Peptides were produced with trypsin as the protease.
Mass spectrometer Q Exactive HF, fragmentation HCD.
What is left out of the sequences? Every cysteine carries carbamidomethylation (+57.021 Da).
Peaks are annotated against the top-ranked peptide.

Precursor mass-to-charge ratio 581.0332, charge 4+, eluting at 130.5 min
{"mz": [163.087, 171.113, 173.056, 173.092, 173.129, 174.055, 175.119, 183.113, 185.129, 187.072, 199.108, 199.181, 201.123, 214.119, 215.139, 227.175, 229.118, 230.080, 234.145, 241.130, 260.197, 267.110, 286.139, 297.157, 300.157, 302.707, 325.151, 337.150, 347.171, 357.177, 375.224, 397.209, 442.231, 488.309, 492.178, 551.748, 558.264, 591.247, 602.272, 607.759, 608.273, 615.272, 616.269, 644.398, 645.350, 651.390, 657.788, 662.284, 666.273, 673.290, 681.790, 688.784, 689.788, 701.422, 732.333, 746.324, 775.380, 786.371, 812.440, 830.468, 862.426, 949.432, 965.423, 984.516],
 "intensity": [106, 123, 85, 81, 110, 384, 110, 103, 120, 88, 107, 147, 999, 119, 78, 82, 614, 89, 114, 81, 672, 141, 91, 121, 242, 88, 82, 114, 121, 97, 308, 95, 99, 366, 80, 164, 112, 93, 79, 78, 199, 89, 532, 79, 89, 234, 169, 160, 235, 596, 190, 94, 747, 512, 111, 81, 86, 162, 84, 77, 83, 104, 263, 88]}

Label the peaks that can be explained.
260.197 y2 +LK, 375.224 y3 +D, 488.309 y4 +I, 644.398 y6 +GV, 701.422 y7 +G, 830.468 y8 +E, 558.264 b5, 673.290 b6 +D, 337.150 b6^2+, 786.371 b7 +L, 949.432 b8 +Y, 551.748 b9^2+ +H(ox), 616.269 b10^2+ +E, 689.788 b11^2+ +M(ox), 746.324 b12^2+ +I, 812.440 y8-H2O, 241.130 b2-NH3, 607.759 b10-NH3^2+, 965.423 b17-NH3^2+, 187.072 int. EG, 201.123 int. DL-CO, 214.119 int. GGV, 229.118 int. DL, 300.157 int. IEG, 357.177 int. IEGG

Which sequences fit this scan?
TREGNDLYH(ox)EM(ox)IEGGVIDLK - probable

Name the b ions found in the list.
b5, b6, b7, b8, b9, b10, b11 and b12.

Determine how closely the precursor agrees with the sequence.
Calculated m/z: 581.0324; error: +1.4 ppm.